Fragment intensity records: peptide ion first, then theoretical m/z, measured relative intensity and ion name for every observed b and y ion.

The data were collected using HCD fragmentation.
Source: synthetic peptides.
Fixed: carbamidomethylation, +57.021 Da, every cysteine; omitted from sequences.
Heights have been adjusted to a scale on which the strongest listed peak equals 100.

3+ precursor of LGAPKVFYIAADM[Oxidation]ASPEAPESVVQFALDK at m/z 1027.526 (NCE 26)
<pre>
1232.652=100% <y11>
1529.785=81% <y14>
765.396=66% <y14^2>
989.582=30% <b9>
623.845=26% <b12^2>
1303.689=26% <y12>
1060.619=23% <b10>
820.456=22% <y7>
616.830=21% <y11^2>
1006.557=21% <y9>
1551.788=21% <b15>
876.498=19% <b8>
697.363=18% <b13^2>
721.388=17% <y6>
446.261=16% <y4>
1131.656=15% <b11>
776.397=14% <b15^2>
808.912=14% <y15^2>
1246.683=14% <b12>
593.329=13% <y5>
1616.817=12% <y15>
652.348=11% <y12^2>
375.224=10% <y3>
262.140=9% <y2>
530.813=9% <b10^2>
713.434=9% <b7>
732.881=9% <b14^2>
1432.732=8% <y13>
1464.755=7% <b14>
242.150=6% <b3>
566.366=6% <b6>
889.445=6% <b17^2>
1135.599=6% <y10>
171.113=5% <b2>
495.295=5% <b9^2>
919.525=5% <y8>
147.113=4% <y1>
924.964=4% <b18^2>
1393.718=4% <b13>
1687.854=4% <y16>
467.298=3% <b5>
975.462=3% <y18^2>
1848.920=3% <b18>
339.203=2% <b4>
438.753=2% <b8^2>
824.924=2% <b16^2>
1038.011=2% <b20^2>
1081.527=2% <b21^2>
1180.596=2% <b23^2>
</pre>

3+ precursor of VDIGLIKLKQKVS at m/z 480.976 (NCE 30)
<pre>
671.427=100% <y12^2>
557.371=91% <y10^2>
613.913=80% <y11^2>
215.103=44% <b2>
618.906=32% <b11^2>
472.319=11% <y8^2>
830.546=11% <y7>
702.451=10% <y6>
589.367=9% <y5>
333.213=8% <y3>
528.861=8% <y9^2>
415.777=7% <y7^2>
205.118=6% <y2>
943.630=5% <y8>
106.050=4% <y1>
461.272=4% <y4>
385.208=3% <b4>
328.187=2% <b3>
498.292=2% <b5>
</pre>

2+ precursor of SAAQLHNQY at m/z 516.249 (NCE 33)
<pre>
159.076=100% <b2>
873.421=47% <y7>
561.242=38% <y4>
674.326=29% <y5>
182.081=24% <y1>
230.114=17% <b3>
802.384=13% <y6>
722.358=11% <b7>
850.417=11% <b8>
424.183=8% <y3>
358.172=7% <b4>
608.315=6% <b6>
471.256=3% <b5>
944.458=3% <y8>
310.140=2% <y2>
401.696=2% <y6^2>
425.712=2% <b8^2>
</pre>

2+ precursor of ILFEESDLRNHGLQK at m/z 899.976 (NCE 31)
<pre>
786.892=100% <y13^2>
227.175=70% <b2>
826.923=68% <b14^2>
706.352=60% <b12^2>
445.277=49% <y4>
965.564=47% <y8>
843.434=41% <y14^2>
762.894=38% <b13^2>
1167.623=32% <y10>
1354.675=32% <b11>
1572.776=30% <y13>
275.171=25% <y2>
1296.666=25% <y11>
1524.781=22% <b13>
1425.708=20% <y12>
648.836=19% <y11^2>
713.358=19% <y12^2>
834.388=18% <b7>
1217.616=18% <b10>
582.336=17% <y5>
852.480=16% <y7>
1103.573=16% <b9>
374.244=13% <b3>
388.255=13% <y3>
677.841=13% <b11^2>
1080.591=12% <y9>
1411.696=12% <b12>
147.113=8% <y1>
696.379=8% <y6>
503.286=7% <b4>
584.315=6% <y10^2>
632.329=6% <b5>
483.286=5% <y8^2>
</pre>

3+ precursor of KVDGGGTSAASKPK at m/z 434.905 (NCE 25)
<pre>
530.330=100% <y5>
459.293=48% <y4>
601.367=47% <y6>
344.703=39% <y7^2>
702.342=35% <b8>
615.310=33% <b7>
244.166=28% <y2>
538.273=28% <y12^2>
301.187=26% <y6^2>
587.807=26% <y13^2>
688.399=26% <y7>
514.262=21% <b6>
265.668=20% <y5^2>
773.379=18% <b9>
372.261=14% <y3>
480.759=11% <y11^2>
351.674=10% <b8^2>
</pre>

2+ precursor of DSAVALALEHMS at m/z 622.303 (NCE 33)
<pre>
274.103=100% <b3>
871.434=89% <y8>
374.149=80% <y3>
687.313=56% <y6>
800.397=48% <y7>
373.172=44% <b4>
503.192=31% <y4>
616.276=31% <y5>
444.209=30% <b5>
203.066=24% <b2>
970.503=19% <y9>
557.293=9% <b6>
237.090=7% <y2>
1041.540=7% <y10>
628.330=6% <b7>
106.050=2% <y1>
</pre>

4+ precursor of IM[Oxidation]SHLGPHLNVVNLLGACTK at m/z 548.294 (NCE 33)
<pre>
536.250=100% <y5>
608.319=60% <b11^2>
714.874=50% <b13^2>
558.785=48% <b10^2>
649.334=28% <y6>
657.853=22% <b12^2>
594.824=13% <y11^2>
408.191=12% <y3>
248.160=11% <y2>
771.417=11% <b14^2>
445.221=7% <b8^2>
501.763=7% <b9^2>
479.228=6% <y4>
372.859=5% <b10^3>
876.461=5% <y8>
598.302=4% <b5>
762.418=4% <y7>
147.113=3% <y1>
325.171=3% <y6^2>
485.218=3% <b4>
889.435=3% <b8>
261.127=2% <b2>
405.882=2% <b11^3>
552.308=2% <b15^3>
655.323=2% <b6>
1002.519=2% <b9>
348.159=1% <b3>
1116.562=1% <b10>
</pre>

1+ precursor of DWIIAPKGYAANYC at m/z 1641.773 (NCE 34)
<pre>
415.198=100% <b3>
302.114=94% <b2>
1043.462=93% <y9>
1114.499=28% <y10>
528.282=27% <b4>
599.319=14% <b5>
881.488=13% <b8>
946.409=11% <y8>
1044.551=10% <b9>
342.112=6% <y2>
1227.583=6% <y11>
818.314=5% <y7>
179.048=3% <y1>
456.155=3% <y3>
527.192=3% <y4>
598.229=3% <y5>
1115.588=3% <b10>
1300.668=3% <b12>
1186.625=2% <b11>
</pre>

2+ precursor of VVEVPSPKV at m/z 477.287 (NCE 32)
<pre>
527.319=100% <y5>
343.234=79% <y3>
755.430=69% <y7>
199.144=60% <b2>
328.187=40% <b3>
626.387=29% <y6>
854.498=17% <y8>
430.266=13% <y4>
246.181=7% <y2>
264.163=6% <y5^2>
427.255=3% <b4>
</pre>

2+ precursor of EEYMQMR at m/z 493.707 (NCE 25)
<pre>
434.218=100% <y3>
728.322=82% <y5>
565.258=78% <y4>
306.159=43% <y2>
364.665=34% <y5^2>
259.092=19% <b2>
175.119=15% <y1>
283.133=4% <y4^2>
422.156=3% <b3>
857.364=3% <y6>
</pre>